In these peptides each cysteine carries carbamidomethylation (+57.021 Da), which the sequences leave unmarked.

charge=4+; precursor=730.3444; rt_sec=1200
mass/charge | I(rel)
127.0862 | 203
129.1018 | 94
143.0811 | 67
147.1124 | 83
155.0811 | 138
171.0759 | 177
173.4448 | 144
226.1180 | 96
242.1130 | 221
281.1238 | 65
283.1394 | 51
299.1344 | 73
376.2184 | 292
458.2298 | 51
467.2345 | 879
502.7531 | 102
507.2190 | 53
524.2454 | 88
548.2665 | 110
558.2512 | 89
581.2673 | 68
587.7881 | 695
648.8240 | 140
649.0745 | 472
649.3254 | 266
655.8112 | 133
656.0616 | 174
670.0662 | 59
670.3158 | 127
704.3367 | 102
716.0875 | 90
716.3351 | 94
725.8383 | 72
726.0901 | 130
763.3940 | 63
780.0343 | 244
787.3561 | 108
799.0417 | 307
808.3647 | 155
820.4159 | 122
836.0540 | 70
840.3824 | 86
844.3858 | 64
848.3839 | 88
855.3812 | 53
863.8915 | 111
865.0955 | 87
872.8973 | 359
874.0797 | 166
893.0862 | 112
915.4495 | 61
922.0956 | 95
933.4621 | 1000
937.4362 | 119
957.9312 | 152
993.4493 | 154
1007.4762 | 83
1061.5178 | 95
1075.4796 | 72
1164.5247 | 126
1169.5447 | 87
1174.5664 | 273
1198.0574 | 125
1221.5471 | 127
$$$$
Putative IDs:
#1 GPSGPQGP[Oxidation]GGPP[Oxidation]GPKGNSGEP[Oxidation]GAP[Oxidation]GSKGDTGAK (moderate)
Measured neutral mass: 2917.348 Da
Peak assignments:
| m/z | ion |
|---|---|
| 127.0862 | a2+ |
| 129.1018 | y1-H2O+ |
| 143.0811 | internal GP[Oxidation]-CO |
| 147.1124 | y1+ |
| 155.0811 | b2+ |
| 171.0759 | internal GP[Oxidation] |
| 226.1180 | internal PQ |
| 242.1130 | b3+ |
| 281.1238 | b4-H2O+ |
| 283.1394 | internal GPQ |
| 299.1344 | b4+ |
| 376.2184 | y4+ |
| 458.2298 | y10-H2O++ |
| 467.2345 | y10++ |
| 502.7531 | y11++ |
| 507.2190 | b6-NH3+ |
| 524.2454 | b6+ |
| 548.2665 | y6+ |
| 558.2512 | internal P[Oxidation]GSKGD |
| 581.2673 | b7+ |
| 587.7881 | y13++ |
| 670.0662 | y30++++ |
| 670.3158 | b16-H2O++ |
| 704.3367 | y23+++ |
| 716.0875 | y32++++ |
| 716.3351 | y32++++ iso1 |
| 725.8383 | precursor-H2O++++ |
| 726.0901 | precursor-NH3++++ |
| 763.3940 | y8+ |
| 780.0343 | y26+++ |
| 799.0417 | y27+++ |
| 808.3647 | b10+ |
| 820.4159 | y9+ |
| 848.3839 | b29+++ |
| 863.8915 | b20-H2O++ |
| 872.8973 | b20++ |
| 874.0797 | y29+++ |
| 893.0862 | y30+++ |
| 915.4495 | y10-H2O+ |
| 922.0956 | y31+++ |
| 933.4621 | y10+ |
| 957.9312 | b22++ |
| 993.4493 | b23++ |
| 1007.4762 | y22++ |
| 1061.5178 | y12+ |
| 1075.4796 | b13+ |
| 1169.5447 | y26++ |
| 1174.5664 | y13+ |
| 1198.0574 | y27++ |

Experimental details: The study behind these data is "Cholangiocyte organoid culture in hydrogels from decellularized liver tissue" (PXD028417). This sample is of Homo sapiens origin. The sample: run type: medium control; material: liver extracellular matrix hydrogel without cells; medium: human liver extracellular matrix hydrogel. Protease for the digest: trypsin. How were the spectra acquired? On Orbitrap Fusion, using HCD.